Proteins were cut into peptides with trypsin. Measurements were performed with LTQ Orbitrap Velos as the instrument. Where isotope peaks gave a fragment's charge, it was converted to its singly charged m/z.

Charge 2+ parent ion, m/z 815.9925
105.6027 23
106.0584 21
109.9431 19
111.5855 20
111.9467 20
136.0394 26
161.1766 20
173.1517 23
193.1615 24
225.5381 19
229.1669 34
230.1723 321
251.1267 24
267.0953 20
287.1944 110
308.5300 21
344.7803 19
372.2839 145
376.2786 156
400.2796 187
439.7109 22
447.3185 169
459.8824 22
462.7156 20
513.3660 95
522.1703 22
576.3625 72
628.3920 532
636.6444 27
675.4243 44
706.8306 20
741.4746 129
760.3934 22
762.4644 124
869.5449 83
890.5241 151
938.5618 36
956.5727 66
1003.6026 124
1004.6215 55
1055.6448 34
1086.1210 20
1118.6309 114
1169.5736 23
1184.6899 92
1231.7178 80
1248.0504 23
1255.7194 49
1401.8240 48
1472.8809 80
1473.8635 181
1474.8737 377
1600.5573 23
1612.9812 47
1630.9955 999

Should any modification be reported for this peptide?
Yes, namely a TMT 6/10/11-plex tag on the N-terminus and a TMT 6/10/11-plex tag on K11.

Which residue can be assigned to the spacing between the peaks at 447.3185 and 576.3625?
The gap is 129.0440, which matches glutamate (E), residue mass 129.0426.

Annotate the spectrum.
- y_1, 376.2786
- y_2, 447.3185
- y_3, 576.3625
- y_4, 675.4243
- y_5, 762.4644
- y_6, 890.5241
- y_7, 1003.6026
- y_8, 1118.6309
- y_9, 1231.7178
- b_1, 287.1944
- b_2, 400.2796
- b_3, 513.3660
- b_4, 628.3920
- b_5, 741.4746
- b_6, 869.5449
- b_7, 956.5727
- b_8, 1055.6448
- b_9, 1184.6899
- b_10, 1255.7194
- b_7-H2O, 938.5618
- a_2, 372.2839
- parent, 1630.9955
- intact tag, 230.1723

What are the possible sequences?
(+229.16)-GILDIQSVEAK(+229.16) (0.99)

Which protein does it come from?
Small VCP/p97-interacting protein (Svip, Q3UZP4), residues 40 to 50.

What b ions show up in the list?
b1, b2, b3, b4, b5, b6, b7, b8, b9 and b10.

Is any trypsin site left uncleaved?
No, none.